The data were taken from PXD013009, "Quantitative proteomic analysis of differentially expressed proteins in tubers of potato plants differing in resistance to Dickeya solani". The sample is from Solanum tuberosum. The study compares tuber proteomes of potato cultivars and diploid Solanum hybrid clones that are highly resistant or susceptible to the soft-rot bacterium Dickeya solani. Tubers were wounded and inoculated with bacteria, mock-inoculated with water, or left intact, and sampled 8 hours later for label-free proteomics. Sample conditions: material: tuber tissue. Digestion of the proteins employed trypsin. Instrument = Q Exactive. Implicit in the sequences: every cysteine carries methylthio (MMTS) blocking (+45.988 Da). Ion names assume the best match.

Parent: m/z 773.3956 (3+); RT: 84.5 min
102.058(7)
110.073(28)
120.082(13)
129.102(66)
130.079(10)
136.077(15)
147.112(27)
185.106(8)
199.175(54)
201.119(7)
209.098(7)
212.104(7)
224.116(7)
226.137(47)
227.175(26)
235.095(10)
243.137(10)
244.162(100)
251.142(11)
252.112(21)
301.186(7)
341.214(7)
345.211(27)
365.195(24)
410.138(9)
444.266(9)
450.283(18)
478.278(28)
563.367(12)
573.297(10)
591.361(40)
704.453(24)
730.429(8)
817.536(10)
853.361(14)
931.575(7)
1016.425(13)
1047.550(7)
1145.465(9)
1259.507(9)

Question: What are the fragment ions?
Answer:
m/z 147.112: y1
m/z 244.162: y2
m/z 345.211: y3
m/z 853.361: y7
m/z 1016.425: y8
m/z 1145.465: y9
m/z 1259.507: y10
m/z 227.175: b2
m/z 341.214: b3
m/z 478.278: b4
m/z 591.361: b5
m/z 704.453: b6
m/z 817.536: b7
m/z 931.575: b8
m/z 129.102: y1-H2O
m/z 450.283: a4
m/z 563.367: a5
m/z 365.195: int LNH
m/z 110.073: imm H
m/z 136.077: imm Y

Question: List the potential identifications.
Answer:
  ILNHLILNKNEYCMEVTPK [99%]

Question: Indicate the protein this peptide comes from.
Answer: UTP--glucose-1-phosphate uridylyltransferase (P19595), residues 239 to 257; the same sequence is also encoded elsewhere (other genes: 5).